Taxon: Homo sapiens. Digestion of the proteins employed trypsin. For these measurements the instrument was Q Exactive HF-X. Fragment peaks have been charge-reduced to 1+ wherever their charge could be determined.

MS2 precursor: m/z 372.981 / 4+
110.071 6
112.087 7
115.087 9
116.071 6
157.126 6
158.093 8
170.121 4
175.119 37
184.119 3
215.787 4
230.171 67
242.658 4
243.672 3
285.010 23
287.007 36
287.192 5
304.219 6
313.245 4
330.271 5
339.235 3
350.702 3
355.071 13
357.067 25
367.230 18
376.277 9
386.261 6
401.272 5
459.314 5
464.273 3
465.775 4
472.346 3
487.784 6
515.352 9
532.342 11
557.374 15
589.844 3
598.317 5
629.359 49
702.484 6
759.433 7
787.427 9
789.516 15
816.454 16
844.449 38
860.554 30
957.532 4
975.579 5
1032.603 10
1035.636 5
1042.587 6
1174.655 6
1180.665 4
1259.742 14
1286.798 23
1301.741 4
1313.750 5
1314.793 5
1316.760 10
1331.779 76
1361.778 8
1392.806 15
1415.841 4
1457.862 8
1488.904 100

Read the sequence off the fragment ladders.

Precursor (4+) at m/z 372.981: neutral mass 1487.895 Da.

y ions read from the C-terminal end; the starting point is water plus a proton (19.018):
y1 175.119: +156.101 = R
y(n) 702.484: +527.365 = a gap (residues unknown)
y(n) 789.516: +87.032 = S
y(n) 860.554: +71.038 = A
y(n) 975.579: +115.025 = D
y(n) 1032.603: +57.024 = G
Going from the last y ion to the whole peptide (MH+): 456.30 = possibly A + R, or L/I + N, or Q + V, after taking off the terminal +229.16 (order not shown)

b series, N-terminal end first, starting from the mass of a proton (1.007):
b1 287.192: +286.185 = G with the terminal +229.16
b(n) 629.359: +342.167 = possibly R + W (order not shown)
b(n) 787.427: +158.068 = possibly A + S, or G + T (order not shown)
b(n) 844.449: +57.022 = G
b(n) 957.532: +113.083 = L/I
b(n) 1314.793: +357.261 = K(+229.16)
Remaining mass between the last b ion and MH+ - H2O: 156.10 = R

From b 287.192, y 1032.603 and the neutral mass: 170.11 = possibly A + V, or G + L/I (order not shown)

Partial sequence: [+229.1629]-G(170.11 Da)GDASGLK[+229.1629]R. L = Leu or Ile.

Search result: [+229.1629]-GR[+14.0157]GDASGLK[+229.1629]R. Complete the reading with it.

Gap 170.11 -> R[+14.0157] (170.117)
Total: 1487.894 Da calculated, 1487.895 Da from the precursor.

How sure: 0.90
Fragment assignments: y1 (175.12) | y4 (702.48) | y5 (789.52) | y6 (860.55) | y7 (975.58) | y8 (1032.60) | b1 (287.19) | b4 (629.36) | b5++ (350.70) | b6 (787.43) | b7 (844.45) | b8 (957.53) | b9 (1314.79) | y1-NH3 (158.09) | y2-NH3 (515.35) | y5-H2O++ (386.26) | a6 (759.43) | a7 (816.45) | a9 (1286.80) | precursor (1488.90) | imm. R-NH3 (112.09) | intact tag (230.17)